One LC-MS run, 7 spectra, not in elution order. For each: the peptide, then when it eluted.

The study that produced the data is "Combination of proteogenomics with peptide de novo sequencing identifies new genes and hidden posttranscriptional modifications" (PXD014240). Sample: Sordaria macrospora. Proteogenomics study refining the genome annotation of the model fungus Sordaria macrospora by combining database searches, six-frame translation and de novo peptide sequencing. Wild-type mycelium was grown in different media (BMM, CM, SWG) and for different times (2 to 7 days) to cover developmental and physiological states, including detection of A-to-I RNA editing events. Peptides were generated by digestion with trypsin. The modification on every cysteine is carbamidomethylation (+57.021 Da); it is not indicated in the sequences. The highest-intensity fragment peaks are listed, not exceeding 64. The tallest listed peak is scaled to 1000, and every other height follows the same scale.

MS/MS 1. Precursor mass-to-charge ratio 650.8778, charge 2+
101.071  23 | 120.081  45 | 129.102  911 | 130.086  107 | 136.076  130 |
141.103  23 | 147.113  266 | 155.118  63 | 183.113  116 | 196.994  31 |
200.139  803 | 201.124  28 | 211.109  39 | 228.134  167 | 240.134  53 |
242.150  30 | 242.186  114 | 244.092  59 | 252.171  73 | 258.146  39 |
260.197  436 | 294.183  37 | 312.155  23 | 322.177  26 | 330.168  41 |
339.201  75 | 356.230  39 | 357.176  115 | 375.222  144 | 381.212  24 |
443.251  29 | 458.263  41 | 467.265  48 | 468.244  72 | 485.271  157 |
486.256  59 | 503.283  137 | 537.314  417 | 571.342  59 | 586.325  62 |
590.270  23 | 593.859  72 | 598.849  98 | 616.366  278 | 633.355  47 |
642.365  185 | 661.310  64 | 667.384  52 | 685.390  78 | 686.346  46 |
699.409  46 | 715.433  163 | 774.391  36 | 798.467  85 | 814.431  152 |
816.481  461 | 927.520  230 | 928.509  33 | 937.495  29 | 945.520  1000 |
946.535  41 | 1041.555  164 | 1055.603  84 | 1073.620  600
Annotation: 147.113 (y1 +K) | 260.197 (y2 +L) | 375.222 (y3 +D) | 503.283 (y4 +Q) | 616.366 (y5 +L) | 715.433 (y6 +V) | 816.481 (y7 +T) | 945.520 (y8 +E) | 1073.620 (y9 +K) | 537.314 (y9++) | 593.859 (y10++ +L) | 228.134 (b2 +NL) | 356.230 (b3 +K) | 485.271 (b4 +E) | 586.325 (b5 +T) | 685.390 (b6 +V) | 798.467 (b7 +L) | 1041.555 (b9 +QD) | 129.102 (y1-H2O) | 130.086 (y1-NH3) | 242.186 (y2-H2O) | 486.256 (y4-NH3) | 927.520 (y8-H2O) | 928.509 (y8-NH3) | 1055.603 (y9-H2O) | 211.109 (b2-NH3) | 339.201 (b3-NH3) | 467.265 (b4-H2O) | 468.244 (b4-NH3) | 667.384 (b6-H2O) | 200.139 (a2) | 642.365 (parent-NH3++) | 183.113 (int TV-H2O) | 201.124 (int TV) | 240.134 (int KE-H2O) | 242.150 (int LQ) | 244.092 (int QD) | 258.146 (int KE) | 312.155 (int ETV-H2O) | 330.168 (int ETV) | 357.176 (int LQD) | 443.251 (int ETVL) | 458.263 (int KETV) | 101.071 (Imm-Q)
Ranking:
  NLKETVLQDLK (confidence 0.99)
tR = 39.1 min

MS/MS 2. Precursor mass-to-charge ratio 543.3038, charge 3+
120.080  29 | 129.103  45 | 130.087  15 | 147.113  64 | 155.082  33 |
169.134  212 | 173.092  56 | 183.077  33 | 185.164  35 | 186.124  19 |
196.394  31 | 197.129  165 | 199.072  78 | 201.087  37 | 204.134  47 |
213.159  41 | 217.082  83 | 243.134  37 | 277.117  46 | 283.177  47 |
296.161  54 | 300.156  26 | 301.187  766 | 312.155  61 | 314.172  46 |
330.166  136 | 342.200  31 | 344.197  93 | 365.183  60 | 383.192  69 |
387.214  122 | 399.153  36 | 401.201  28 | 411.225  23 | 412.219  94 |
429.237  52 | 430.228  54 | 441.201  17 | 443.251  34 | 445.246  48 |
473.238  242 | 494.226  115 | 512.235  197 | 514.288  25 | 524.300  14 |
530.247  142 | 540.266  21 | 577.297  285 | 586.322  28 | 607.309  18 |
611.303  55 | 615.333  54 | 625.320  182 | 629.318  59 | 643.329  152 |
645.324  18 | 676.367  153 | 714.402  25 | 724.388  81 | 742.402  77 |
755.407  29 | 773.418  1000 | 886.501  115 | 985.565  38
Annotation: 147.113 (y1 +K) | 204.134 (y2 +G) | 301.187 (y3 +P) | 430.228 (y4 +E) | 577.297 (y5 +F) | 676.367 (y6 +V) | 773.418 (y7 +P) | 387.214 (y7++) | 886.501 (y8 +L) | 985.565 (y9 +V) | 714.402 (y13++) | 201.087 (b2 +EA) | 314.172 (b3 +L) | 401.201 (b4 +S) | 530.247 (b5 +E) | 643.329 (b6 +I) | 742.402 (b7 +V) | 129.103 (y1-H2O) | 130.087 (y1-NH3) | 186.124 (y2-H2O) | 283.177 (y3-H2O) | 412.219 (y4-H2O) | 755.407 (y7-H2O) | 183.077 (b2-H2O) | 296.161 (b3-H2O) | 383.192 (b4-H2O) | 512.235 (b5-H2O) | 625.320 (b6-H2O) | 724.388 (b7-H2O) | 173.092 (a2) | 615.333 (a6) | 155.082 (int PG) | 169.134 (int PV-CO) | 185.164 (int IV-CO) | 197.129 (int PV) | 199.072 (int SE-H2O) | 213.159 (int IV) | 217.082 (int SE) | 243.134 (int EI) | 277.117 (int FE) | 312.155 (int LSE-H2O) | 330.166 (int LSE) | 342.200 (int EIV) | 344.197 (int PVF) | 429.237 (int SEIV) | 443.251 (int LSEI) | 473.238 (int PVFE) | 120.080 (Imm-F)
Ranking:
  EALSEIVLPVFEPGK (confidence 0.99)
tR = 87.5 min

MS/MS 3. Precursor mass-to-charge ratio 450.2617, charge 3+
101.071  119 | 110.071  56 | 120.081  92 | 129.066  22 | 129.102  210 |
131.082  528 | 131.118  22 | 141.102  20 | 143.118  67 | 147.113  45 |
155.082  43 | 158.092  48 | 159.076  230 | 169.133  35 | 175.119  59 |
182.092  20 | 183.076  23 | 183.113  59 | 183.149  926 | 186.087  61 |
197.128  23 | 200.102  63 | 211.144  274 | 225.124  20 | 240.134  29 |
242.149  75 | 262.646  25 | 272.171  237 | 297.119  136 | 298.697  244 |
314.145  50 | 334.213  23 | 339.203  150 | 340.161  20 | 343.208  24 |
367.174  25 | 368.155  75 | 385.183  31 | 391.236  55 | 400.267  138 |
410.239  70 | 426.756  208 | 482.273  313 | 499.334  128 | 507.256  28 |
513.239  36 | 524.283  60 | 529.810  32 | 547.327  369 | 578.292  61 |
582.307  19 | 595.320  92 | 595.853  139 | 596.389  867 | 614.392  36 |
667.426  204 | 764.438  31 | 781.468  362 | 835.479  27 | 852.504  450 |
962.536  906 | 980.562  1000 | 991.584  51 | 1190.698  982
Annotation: 175.119 (y1 +R) | 272.171 (y2 +P) | 400.267 (y3 +K) | 499.334 (y4 +V) | 596.389 (y5 +P) | 298.697 (y5++) | 667.426 (y6 +A) | 334.213 (y6++) | 781.468 (y7 +N) | 391.236 (y7++) | 852.504 (y8 +A) | 426.756 (y8++) | 980.562 (y9 +Q) | 547.327 (y10++ +I) | 1190.698 (y11 +P) | 595.853 (y11++) | 159.076 (b2 +SA) | 158.092 (y1-NH3) | 764.438 (y7-NH3) | 835.479 (y8-NH3) | 482.273 (y9-NH3++) | 131.082 (a2) | 169.133 (int PV-CO) | 183.149 (int PI-CO) | 186.087 (int AN) | 197.128 (int PV) | 200.102 (int QA) | 211.144 (int PI) | 242.149 (int IQ) | 314.145 (int QAN) | 339.203 (int PIQ) | 385.183 (int QANA) | 410.239 (int APIQ) | 524.283 (int PIQAN) | 595.320 (int PIQANA) | 101.071 (Imm-Q)
Ranking:
  SAPIQANAPVKPR (confidence 0.99)
tR = 17.5 min

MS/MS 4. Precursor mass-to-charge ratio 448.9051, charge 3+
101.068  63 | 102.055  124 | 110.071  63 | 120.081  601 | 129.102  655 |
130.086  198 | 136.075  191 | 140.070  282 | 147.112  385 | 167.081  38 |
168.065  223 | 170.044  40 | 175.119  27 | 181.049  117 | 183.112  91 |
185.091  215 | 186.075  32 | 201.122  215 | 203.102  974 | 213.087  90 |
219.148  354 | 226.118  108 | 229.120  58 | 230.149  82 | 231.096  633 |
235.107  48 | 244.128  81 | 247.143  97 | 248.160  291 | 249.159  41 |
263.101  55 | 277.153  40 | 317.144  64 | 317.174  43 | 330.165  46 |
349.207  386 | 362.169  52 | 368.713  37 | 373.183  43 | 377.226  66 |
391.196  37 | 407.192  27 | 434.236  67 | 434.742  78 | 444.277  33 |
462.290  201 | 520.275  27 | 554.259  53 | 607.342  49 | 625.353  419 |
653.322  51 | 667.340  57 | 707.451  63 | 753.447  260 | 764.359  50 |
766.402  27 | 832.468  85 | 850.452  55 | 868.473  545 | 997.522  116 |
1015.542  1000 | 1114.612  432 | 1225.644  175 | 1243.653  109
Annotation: 147.112 (y1 +K) | 248.160 (y2 +T) | 349.207 (y3 +T) | 462.290 (y4 +I) | 625.353 (y5 +Y) | 753.447 (y6 +K) | 377.226 (y6++) | 868.473 (y7 +D) | 434.742 (y7++) | 1015.542 (y8 +F) | 1114.612 (y9 +V) | 1243.653 (y10 +E) | 231.096 (b2 +TE) | 330.165 (b3 +V) | 129.102 (y1-H2O) | 130.086 (y1-NH3) | 230.149 (y2-H2O) | 444.277 (y4-H2O) | 607.342 (y5-H2O) | 368.713 (y6-NH3++) | 997.522 (y8-H2O) | 1225.644 (y10-H2O) | 213.087 (b2-H2O) | 203.102 (a2) | 219.148 (int VF-CO) | 235.107 (int FD-CO) | 244.128 (int DK) | 247.143 (int VF) | 249.159 (int YI-CO) | 263.101 (int FD) | 277.153 (int YI) | 362.169 (int VFD) | 391.196 (int FDK) | 407.192 (int DKY) | 520.275 (int DKYI) | 554.259 (int FDKY) | 102.055 (Imm-E) | 120.081 (Imm-F) | 136.075 (Imm-Y)
Ranking:
  TEVFDKYITTK (confidence 0.99)
tR = 35.4 min

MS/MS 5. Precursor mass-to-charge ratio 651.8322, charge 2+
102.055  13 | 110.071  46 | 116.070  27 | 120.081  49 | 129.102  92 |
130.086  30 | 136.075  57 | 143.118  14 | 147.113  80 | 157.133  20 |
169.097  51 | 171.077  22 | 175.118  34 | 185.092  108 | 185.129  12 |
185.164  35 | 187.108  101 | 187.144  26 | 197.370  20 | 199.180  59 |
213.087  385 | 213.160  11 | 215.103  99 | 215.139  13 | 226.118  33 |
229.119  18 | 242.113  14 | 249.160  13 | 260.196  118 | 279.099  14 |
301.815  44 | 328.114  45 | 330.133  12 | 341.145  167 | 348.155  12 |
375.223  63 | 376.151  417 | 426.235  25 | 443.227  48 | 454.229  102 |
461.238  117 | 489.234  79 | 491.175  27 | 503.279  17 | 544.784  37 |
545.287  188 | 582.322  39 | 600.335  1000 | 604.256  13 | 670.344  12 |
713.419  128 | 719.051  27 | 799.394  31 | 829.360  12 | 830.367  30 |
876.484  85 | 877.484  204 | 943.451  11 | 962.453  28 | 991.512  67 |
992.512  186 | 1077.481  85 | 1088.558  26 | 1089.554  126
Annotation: 147.113 (y1 +K) | 260.196 (y2 +L) | 375.223 (y3 +D) | 503.279 (y4 +Q) | 600.335 (y5 +P) | 713.419 (y6 +I) | 876.484 (y7 +Y) | 991.512 (y8 +D) | 1088.558 (y9 +P) | 544.784 (y9++) | 215.103 (b2 +VD) | 129.102 (y1-H2O) | 130.086 (y1-NH3) | 582.322 (y5-H2O) | 187.108 (a2) | 328.114 (int DPD) | 341.145 (int PQD) | 376.151 (int PDY) | 454.229 (int IPQD) | 489.234 (int PDYI) | 491.175 (int DPDY) | 136.075 (Imm-Y)
Ranking:
  VDPDYIPQDLK (confidence 0.99)
tR = 47.8 min

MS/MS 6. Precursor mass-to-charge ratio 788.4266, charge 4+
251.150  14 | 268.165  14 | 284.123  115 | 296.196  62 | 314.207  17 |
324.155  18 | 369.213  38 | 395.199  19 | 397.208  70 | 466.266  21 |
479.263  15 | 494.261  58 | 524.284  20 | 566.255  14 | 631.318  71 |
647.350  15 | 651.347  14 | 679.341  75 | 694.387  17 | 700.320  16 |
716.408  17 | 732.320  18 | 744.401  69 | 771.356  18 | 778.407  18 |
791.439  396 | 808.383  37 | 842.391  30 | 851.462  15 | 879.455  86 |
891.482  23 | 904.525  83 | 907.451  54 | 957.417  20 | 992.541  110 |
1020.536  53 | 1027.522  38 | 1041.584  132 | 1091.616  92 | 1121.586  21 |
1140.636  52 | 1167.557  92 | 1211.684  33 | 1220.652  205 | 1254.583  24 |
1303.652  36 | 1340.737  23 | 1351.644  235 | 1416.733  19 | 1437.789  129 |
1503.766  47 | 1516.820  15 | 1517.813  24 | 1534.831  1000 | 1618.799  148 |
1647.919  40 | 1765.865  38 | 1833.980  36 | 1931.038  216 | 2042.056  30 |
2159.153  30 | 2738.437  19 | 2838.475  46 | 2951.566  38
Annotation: 524.284 (y4) | 694.387 (y6 +GI) | 791.439 (y7 +P) | 904.525 (y8 +L) | 1041.584 (y9 +H) | 1211.684 (y11 +AV) | 1340.737 (y12 +E) | 1437.789 (y13 +P) | 1534.831 (y14 +P) | 1647.919 (y15 +I) | 1833.980 (y17 +GE) | 1931.038 (y18 +P) | 2159.153 (y20 +VE) | 2738.437 (y25) | 314.207 (b3 +VTI) | 879.455 (b8) | 992.541 (b9 +I) | 1091.616 (b10 +V) | 1220.652 (b11 +E) | 1503.766 (b14 +PGE) | 1516.820 (y14-H2O) | 1517.813 (y14-NH3) | 2042.056 (y19-H2O) | 296.196 (b3-H2O) | 851.462 (a8) | 251.150 (int HI) | 268.165 (int LPG) | 284.123 (int EPG) | 324.155 (int PPE) | 397.208 (int PGEI) | 479.263 (int EHIV) | 494.261 (int PGEIP) | 631.318 (int PPEAVH) | 647.350 (int PEAVHL)
Ranking:
  VTIVEAEHIVEPGEIPPEAVHLPGIYVSR (confidence 0.99)
tR = 78.0 min

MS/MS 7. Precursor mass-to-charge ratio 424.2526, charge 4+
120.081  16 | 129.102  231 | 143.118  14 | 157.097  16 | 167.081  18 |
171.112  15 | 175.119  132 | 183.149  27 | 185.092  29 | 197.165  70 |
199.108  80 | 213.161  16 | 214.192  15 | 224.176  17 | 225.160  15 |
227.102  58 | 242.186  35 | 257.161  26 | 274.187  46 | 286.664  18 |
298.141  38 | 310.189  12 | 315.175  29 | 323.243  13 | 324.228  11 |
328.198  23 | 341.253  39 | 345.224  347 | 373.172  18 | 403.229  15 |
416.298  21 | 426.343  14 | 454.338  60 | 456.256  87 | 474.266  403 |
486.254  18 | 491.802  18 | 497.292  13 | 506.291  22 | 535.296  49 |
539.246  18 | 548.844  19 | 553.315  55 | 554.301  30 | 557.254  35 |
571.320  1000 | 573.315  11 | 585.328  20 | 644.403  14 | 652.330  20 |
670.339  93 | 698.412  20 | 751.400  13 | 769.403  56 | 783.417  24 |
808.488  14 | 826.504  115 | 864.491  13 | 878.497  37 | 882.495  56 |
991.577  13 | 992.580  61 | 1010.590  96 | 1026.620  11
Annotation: 175.119 (y1 +R) | 274.187 (y2 +V) | 345.224 (y3 +A) | 474.266 (y4 +E) | 571.320 (y5 +P) | 242.186 (b2 +KI) | 341.253 (b3 +V) | 454.338 (b4 +L) | 826.504 (b7 +KED) | 1010.590 (b9 +PS) | 257.161 (y2-NH3) | 328.198 (y3-NH3) | 456.256 (y4-H2O) | 224.176 (b2-H2O) | 225.160 (b2-NH3) | 323.243 (b3-H2O) | 324.228 (b3-NH3) | 808.488 (b7-H2O) | 992.580 (b9-H2O) | 214.192 (a2) | 426.343 (a4) | 143.118 (int AV-CO) | 157.097 (int PS-CO) | 167.081 (int PS-H2O) | 171.112 (int AV) | 185.092 (int PS) | 199.108 (int PE-CO) | 213.161 (int IV) | 227.102 (int PE) | 298.141 (int PEA) | 373.172 (int KED) | 486.254 (int LKED)
Ranking:
  KIVLKEDPSLPEAVR (confidence 0.99)
tR = 35.2 min